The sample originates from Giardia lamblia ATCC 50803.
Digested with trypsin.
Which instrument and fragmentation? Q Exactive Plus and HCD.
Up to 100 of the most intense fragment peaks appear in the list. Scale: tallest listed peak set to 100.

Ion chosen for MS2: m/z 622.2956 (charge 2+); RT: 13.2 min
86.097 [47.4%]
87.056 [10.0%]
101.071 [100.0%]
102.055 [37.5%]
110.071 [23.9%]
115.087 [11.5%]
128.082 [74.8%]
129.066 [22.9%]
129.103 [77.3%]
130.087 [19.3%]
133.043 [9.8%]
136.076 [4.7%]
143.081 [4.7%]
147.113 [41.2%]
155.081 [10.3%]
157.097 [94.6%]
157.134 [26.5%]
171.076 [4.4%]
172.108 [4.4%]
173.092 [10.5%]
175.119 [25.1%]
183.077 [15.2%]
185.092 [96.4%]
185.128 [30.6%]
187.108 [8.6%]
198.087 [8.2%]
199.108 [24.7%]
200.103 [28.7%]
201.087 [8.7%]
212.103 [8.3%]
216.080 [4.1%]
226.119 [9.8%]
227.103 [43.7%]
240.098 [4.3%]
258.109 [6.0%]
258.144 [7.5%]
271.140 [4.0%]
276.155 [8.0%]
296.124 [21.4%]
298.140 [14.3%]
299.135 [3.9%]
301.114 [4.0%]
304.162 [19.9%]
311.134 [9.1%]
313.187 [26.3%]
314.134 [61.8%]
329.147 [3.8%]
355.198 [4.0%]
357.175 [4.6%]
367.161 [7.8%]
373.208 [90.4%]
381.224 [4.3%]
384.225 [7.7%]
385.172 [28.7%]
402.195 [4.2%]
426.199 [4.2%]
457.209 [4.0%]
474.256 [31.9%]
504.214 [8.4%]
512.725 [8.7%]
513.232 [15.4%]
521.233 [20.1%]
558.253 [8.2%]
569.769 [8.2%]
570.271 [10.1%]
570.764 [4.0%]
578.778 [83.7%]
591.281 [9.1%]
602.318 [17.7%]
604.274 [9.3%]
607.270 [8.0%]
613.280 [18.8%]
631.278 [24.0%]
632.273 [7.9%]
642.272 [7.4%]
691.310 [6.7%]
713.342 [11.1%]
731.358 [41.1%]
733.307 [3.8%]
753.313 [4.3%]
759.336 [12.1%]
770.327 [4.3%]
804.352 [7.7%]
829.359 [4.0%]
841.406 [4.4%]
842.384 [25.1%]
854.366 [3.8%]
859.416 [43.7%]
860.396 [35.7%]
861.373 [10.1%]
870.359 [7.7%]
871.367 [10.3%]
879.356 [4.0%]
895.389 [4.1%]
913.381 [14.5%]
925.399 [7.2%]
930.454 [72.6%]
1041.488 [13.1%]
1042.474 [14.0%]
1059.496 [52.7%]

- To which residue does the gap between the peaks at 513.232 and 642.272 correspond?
  Delta = 129.040; match: glutamate (E) (residue mass 129.043).

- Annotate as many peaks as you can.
  147.11 y1 +K; 276.16 y2 +E; 373.21 y3 +P; 474.26 y4 +T; 602.32 y5 +Q; 731.36 y6 +E; 859.42 y7 +Q; 930.45 y8 +A; 1059.50 y9 +E; 578.78 y10^2 +P; 185.09 b2 +SP; 314.13 b3 +E; 385.17 b4 +A; 513.23 b5 +Q; 642.27 b6 +E; 770.33 b7 +Q; 129.10 y1-18; 130.09 y1-17; 258.14 y2-18; 355.20 y3-18; 713.34 y6-18; 357.18 y6-18^2; 841.41 y7-18; 842.38 y7-17; 1041.49 y9-18; 1042.47 y9-17; 569.77 y10-18^2; 296.12 b3-18; 367.16 b4-18; 753.31 b7-17; 157.10 a2; 172.11 int(AQ-28); 173.09 int(EA-28); 183.08 int(EA-18); 199.11 int(TP); 200.10 int(AQ); 201.09 int(EA); 227.10 int(PE); 240.10 int(QE-18); 258.11 int(QE); 298.14 int(PEA); 311.13 int(EAQ-18); 329.15 int(EAQ); 426.20 int(PEAQ); 101.07 imm. Q; 102.06 imm. E; 570.27 y10-18^2 iso1

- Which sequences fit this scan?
  SPEAQEQTPEK [99%]

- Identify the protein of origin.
  DNA topoisomerase (GL50803_0015190, A8B577, Giardia intestinalis), residues 805 to 815.

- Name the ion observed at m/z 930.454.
  m/z: 930.454 | Ion: y8 | Description: the last 8 residues (AQEQTPEK), charge 1+

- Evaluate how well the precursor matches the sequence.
  The m/z calculates to 622.2937, so the error is +3.1 ppm.